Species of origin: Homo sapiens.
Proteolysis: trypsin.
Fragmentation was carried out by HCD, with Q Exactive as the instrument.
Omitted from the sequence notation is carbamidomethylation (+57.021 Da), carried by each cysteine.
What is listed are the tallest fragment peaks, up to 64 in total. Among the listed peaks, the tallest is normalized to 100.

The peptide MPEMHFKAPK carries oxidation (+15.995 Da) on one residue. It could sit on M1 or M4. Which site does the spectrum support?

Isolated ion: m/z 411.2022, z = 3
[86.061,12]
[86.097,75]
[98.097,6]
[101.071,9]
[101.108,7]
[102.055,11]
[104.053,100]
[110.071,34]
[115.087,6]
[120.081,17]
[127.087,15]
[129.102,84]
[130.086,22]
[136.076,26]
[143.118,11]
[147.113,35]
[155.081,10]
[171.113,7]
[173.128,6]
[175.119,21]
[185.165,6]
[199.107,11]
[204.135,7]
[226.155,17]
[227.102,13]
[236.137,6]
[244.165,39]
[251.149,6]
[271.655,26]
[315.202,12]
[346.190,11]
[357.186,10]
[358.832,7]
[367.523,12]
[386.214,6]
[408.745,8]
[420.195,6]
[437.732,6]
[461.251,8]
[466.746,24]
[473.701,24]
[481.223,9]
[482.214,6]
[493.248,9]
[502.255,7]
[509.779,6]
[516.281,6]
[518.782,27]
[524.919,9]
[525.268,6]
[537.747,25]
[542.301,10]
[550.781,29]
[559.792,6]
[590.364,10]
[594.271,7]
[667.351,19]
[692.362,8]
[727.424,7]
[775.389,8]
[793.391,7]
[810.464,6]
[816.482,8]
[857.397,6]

It is on M4, making the peptide MPEM(ox)HFKAPK. y7++ at 437.732, y8++ at 502.255 and y9++ at 550.781 can be matched with the modification on M4, but not with it on M1.

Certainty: very high
Fragment annotation: 147.113 = y1+, 244.165 = y2+, 315.202 = y3+, 590.364 = y5+, 727.424 = y6+, 437.732 = y7++, 502.255 = y8++, 550.781 = y9++, 367.523 = y9+++, 129.102 = y1-H2O+, 130.086 = y1-NH3+, 226.155 = y2-H2O+, 810.464 = y7-CH4SO+, 493.248 = y8-H2O++, 518.782 = y9-CH4SO++, 101.108 = K immonium, 102.055 = E immonium, 104.053 = M immonium, 110.071 = H immonium, 120.081 = F immonium